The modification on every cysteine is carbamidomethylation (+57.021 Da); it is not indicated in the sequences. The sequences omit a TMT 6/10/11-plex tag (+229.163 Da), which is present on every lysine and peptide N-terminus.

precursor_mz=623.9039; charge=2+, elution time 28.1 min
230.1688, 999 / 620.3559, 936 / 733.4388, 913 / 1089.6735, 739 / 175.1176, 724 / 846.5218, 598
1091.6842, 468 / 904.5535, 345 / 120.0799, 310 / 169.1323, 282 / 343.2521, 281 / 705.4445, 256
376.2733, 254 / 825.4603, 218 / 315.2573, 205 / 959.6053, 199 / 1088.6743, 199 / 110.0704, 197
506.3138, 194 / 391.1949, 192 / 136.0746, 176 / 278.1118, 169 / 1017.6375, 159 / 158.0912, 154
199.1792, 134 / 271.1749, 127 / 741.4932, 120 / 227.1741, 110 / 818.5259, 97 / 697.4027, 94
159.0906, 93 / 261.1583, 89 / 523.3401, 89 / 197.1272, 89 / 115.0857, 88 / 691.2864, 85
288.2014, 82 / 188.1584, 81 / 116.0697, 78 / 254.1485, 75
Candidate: LYNLLLLR
How sure: 99%
Alternative assignments: none in contention
PTMs: only the fixed ones
Matched intensity: 66%
Cleavages seen: 7 of 7
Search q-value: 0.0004
Order not fixed by the main ion series: none
Peaks accounted for: y1 +R at 175.1176, y2 +L at 288.2014, y6 at 741.4932, y7 +Y at 904.5535, b1 +L at 343.2521, b2 +Y at 506.3138, b3 +N at 620.3559, b4 +L at 733.4388, b5 +L at 846.5218, b6 +L at 959.6053, y1-17 at 158.0912, y2-17 at 271.1749, a1 at 315.2573, a4 at 705.4445, a5 at 818.5259, internal LL-28 at 199.1792, internal LL at 227.1741, internal YN at 278.1118, internal YNL at 391.1949, imm Y at 136.0746, whole tag at 230.1688

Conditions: The proteins were cleaved with trypsin. Which fragmentation method? HCD.